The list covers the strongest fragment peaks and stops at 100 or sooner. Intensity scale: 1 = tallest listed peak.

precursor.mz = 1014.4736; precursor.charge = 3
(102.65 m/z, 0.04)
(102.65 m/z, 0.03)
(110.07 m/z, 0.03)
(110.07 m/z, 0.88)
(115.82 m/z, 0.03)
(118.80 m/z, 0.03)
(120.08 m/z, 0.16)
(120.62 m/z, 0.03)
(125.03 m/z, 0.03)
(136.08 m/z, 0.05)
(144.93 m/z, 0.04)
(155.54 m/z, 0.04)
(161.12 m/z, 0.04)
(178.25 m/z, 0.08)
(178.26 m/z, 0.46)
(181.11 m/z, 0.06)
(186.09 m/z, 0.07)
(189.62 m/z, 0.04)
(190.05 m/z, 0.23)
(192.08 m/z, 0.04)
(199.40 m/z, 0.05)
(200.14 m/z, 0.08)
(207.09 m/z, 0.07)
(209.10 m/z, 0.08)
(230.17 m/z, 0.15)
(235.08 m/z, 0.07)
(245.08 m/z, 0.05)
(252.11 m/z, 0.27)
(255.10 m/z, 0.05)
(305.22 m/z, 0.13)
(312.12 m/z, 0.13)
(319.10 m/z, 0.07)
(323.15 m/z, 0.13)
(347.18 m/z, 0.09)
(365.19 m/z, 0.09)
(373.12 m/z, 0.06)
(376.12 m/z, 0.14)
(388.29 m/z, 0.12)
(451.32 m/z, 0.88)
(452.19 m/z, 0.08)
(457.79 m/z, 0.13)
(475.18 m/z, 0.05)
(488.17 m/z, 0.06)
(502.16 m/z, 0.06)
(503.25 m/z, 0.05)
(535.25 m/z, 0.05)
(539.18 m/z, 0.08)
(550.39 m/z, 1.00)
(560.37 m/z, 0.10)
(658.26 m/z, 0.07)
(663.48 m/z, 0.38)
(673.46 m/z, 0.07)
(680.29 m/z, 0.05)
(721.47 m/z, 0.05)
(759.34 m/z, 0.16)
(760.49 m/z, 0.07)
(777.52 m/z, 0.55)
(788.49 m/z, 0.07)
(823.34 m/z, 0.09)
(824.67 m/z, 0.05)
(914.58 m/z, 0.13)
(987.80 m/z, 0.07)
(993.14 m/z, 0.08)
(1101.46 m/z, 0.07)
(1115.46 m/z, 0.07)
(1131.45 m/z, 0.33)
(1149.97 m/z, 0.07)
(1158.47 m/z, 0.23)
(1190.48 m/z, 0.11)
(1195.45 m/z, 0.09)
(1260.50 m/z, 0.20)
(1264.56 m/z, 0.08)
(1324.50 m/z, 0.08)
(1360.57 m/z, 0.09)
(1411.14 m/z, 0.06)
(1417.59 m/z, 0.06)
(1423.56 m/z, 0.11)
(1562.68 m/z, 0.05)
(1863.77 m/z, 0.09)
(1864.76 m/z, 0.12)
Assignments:
- Imm-H, 110.07
- Imm-F, 120.08
- Imm-Y, 136.08
- int(AH-CO), 181.11
- int(NA), 186.09
- b1, 190.05
- int(AH), 209.10
- int(DE), 245.08
- int(HN), 252.11
- b2-CH4SO, 255.10
- cleaved tag, 305.22
- b3-CH4SO, 312.12
- b2, 319.10
- int(AHN), 323.15
- int(HNI), 365.19
- int(PC(cam)D), 373.12
- b3, 376.12
- y1, 451.32
- b7-NH3(2+), 452.19
- y5(2+), 457.79
- b4-CH4SO, 475.18
- int(PC(cam)DE), 502.16
- b4, 539.18
- y2, 550.39
- y3, 663.48
- b6-CH4SO, 759.34
- y4-NH3, 760.49
- y4, 777.52
- b6, 823.34
- y5, 914.58
- parent-CH4SO(3+), 993.14
- b9-CH4SO, 1131.45
- b9, 1195.45
- b10-CH4SO, 1260.50
- b10, 1324.50
- b11, 1423.56
- b16-CH4SO, 1863.77
- b16-CH4SO 13C, 1864.76
Peptide call: (ac)-M(ox)EGYQRPC(cam)DEVGFNADEAHNIVK(tmtpro)
How sure: 99%
Other possibilities: -
Elemental formula: C123[13C]7H198N34[15N]2O44S2; Theoretical neutral mass: 3040.3980 Da; Error: +0.3 ppm; Bonds covered: 13 of 22; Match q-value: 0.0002; Protein: Dynein light chain Tctex-type 3 (Dynlt3, P56387); Position in protein: 1-23; Species: Mus musculus; Observed mass: 3040.399 Da; Order taken from the database: Q5-R6, P7-D9, G12-A18

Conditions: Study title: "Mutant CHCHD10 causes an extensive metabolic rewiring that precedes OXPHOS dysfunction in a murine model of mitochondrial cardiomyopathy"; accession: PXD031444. Source organism: Mus musculus. Recorded for this sample: material: heart. Proteins were proteolysed with trypsin. Run on Orbitrap Fusion Lumos, fragmented with HCD.